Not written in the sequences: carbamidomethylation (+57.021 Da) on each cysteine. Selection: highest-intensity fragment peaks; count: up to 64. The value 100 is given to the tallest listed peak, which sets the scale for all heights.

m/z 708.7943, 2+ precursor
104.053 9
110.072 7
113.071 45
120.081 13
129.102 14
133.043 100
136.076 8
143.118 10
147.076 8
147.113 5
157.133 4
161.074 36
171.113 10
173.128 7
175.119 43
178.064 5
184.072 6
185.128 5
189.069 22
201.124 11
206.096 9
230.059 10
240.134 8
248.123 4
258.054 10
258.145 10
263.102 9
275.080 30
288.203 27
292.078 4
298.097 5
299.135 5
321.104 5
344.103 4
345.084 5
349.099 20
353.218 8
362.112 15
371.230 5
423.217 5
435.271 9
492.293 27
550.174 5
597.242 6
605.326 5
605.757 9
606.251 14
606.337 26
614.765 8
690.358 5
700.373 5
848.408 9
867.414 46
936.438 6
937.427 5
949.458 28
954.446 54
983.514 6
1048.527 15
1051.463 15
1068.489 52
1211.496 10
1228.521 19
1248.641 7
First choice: GMCNSCTNGFLR, 99%
Calculated mass: 1415.5744 Da; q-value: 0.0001; Order not shown by the fragments: G1-M2, C6-T7
Fragment annotation:
104.053 9 immonium M
110.072 7 n/a
113.071 45 n/a
120.081 13 immonium F
129.102 14 n/a
133.043 100 immonium C(cam)
136.076 8 n/a
143.118 10 n/a
147.076 8 n/a
147.113 5 n/a
157.133 4 n/a
161.074 36 a2
171.113 10 n/a
173.128 7 n/a
175.119 43 y1
178.064 5 n/a
184.072 6 n/a
185.128 5 n/a
189.069 22 b2
201.124 11 n/a
206.096 9 n/a
230.059 10 n/a
240.134 8 n/a
248.123 4 n/a
258.054 10 n/a
258.145 10 n/a
263.102 9 n/a
275.080 30 internal-CN
288.203 27 y2
292.078 4 internal-MC
298.097 5 n/a
299.135 5 n/a
321.104 5 a3
344.103 4 internal-CNS-H2O
345.084 5 n/a
349.099 20 b3
353.218 8 n/a
362.112 15 internal-CNS
371.230 5 n/a
423.217 5 n/a
435.271 9 y3
492.293 27 y4
550.174 5 b5
597.242 6 n/a
605.326 5 n/a
605.757 9 y10-H2O++
606.251 14 y10-NH3++
606.337 26 y5
614.765 8 y10++
690.358 5 y6-NH3
700.373 5 n/a
848.408 9 n/a
867.414 46 y7
936.438 6 y8-H2O
937.427 5 y8-NH3
949.458 28 n/a
954.446 54 y8
983.514 6 n/a
1048.527 15 n/a
1051.463 15 y9-NH3
1068.489 52 y9
1211.496 10 y10-NH3
1228.521 19 y10
1248.641 7 n/a

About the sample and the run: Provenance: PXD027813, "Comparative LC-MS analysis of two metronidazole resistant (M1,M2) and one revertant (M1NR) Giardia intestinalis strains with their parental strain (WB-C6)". Material from Giardia lamblia ATCC 50803 was analysed. Proteomic comparison of two UV-mutagenesis-derived, in vitro selected metronidazole-resistant Giardia intestinalis lines (M1, M2) and a spontaneous sensitive revertant (M1NR) with their parental line WB-C6, to find changes underlying metronidazole resistance. Four replicates per line were grown without metronidazole; M1 was also grown with 20 µM metronidazole. Proteins were proteolysed with trypsin. The instrument was Q Exactive Plus, and the fragmentation method was HCD.